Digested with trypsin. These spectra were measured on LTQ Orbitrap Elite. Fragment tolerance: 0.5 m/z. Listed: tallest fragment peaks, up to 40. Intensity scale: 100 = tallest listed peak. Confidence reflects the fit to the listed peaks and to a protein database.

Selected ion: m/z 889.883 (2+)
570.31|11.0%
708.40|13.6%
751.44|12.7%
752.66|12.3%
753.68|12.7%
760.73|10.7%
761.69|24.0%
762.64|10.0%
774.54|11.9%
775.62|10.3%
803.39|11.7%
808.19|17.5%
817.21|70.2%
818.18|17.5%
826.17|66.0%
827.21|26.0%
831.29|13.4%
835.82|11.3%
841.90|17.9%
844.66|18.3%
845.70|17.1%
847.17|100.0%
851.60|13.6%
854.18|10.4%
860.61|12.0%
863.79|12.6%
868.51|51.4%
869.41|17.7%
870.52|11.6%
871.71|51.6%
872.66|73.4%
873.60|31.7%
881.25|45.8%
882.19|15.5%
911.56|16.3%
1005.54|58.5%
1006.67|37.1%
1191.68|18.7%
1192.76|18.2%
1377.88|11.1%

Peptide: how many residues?
Peptide length = 14 residues.

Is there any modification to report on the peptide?
Yes, modified as follows: carbamidomethylation on C8 and carbamidomethylation on C11.

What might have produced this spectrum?
KEGSWWHC[+57.0215]NSC[+57.0215]SLK (prob. 0.99)

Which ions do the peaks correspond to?
b5-18: 570.31
y6: 708.40
y12(2+): 761.69
b6: 774.54
b13(2+) or y13-18(2+): 817.21
y13(2+): 826.17
y7: 868.51
y7 iso1: 869.41
precursor-18(2+): 881.25
b7: 911.56
y8: 1005.54
y8 iso1: 1006.67
y9: 1191.68

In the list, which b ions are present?
b6 and b7.

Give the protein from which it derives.
E3 SUMO-protein ligase RanBP2 (RANBP2, P49792), residues 1351 to 1364.

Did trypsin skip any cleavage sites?
Cleavage did not occur after K1; the total is 1.

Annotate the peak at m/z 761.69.
m/z 761.69 is labelled y12(2+), which refers to the last 12 residues (GSWWHCNSCSLK), charge 2+.